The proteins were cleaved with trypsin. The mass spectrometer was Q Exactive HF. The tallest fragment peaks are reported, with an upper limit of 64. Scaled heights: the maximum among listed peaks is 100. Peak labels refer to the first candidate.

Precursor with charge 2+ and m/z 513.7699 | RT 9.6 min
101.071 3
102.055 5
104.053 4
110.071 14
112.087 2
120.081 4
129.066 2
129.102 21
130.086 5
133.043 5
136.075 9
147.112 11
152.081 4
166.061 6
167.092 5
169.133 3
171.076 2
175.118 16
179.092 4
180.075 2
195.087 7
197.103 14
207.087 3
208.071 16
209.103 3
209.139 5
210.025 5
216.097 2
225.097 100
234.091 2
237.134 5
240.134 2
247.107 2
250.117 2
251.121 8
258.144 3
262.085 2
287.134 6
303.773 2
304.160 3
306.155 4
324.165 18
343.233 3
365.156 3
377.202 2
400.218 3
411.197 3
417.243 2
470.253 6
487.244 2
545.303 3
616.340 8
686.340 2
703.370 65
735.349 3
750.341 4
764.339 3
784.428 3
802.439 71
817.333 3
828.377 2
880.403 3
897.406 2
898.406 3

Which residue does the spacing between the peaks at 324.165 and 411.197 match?
Delta = 87.032; match: serine (S) (residue mass 87.032).

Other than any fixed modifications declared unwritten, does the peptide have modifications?
Modifications to report: none.

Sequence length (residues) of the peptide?
The peptide is 9 residues long.

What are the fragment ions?
175.118 [y1 +R] | 304.160 [y2 +E] | 417.243 [y3 +I] | 545.303 [y4 +Q] | 616.340 [y5 +A] | 703.370 [y6 +S] | 802.439 [y7 +V] | 470.253 [y8^2 +H] | 225.097 [b2 +SH] | 324.165 [b3 +V] | 411.197 [b4 +S] | 287.134 [y2-NH3] | 400.218 [y3-NH3] | 686.340 [y6-NH3] | 784.428 [y7-H2O] | 207.087 [b2-H2O] | 306.155 [b3-H2O] | 197.103 [a2] | 209.139 [internal-HV-CO] | 237.134 [internal-HV] | 240.134 [internal-VSA-H2O] | 258.144 [internal-VSA] | 101.071 [imm Q] | 102.055 [imm E] | 110.071 [imm H] | 112.087 [imm R-NH3]

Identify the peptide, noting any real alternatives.
SHVSAQIER, high

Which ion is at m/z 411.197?
Identity of m/z 411.197: b4 - the first 4 residues (SHVS), charge 1+.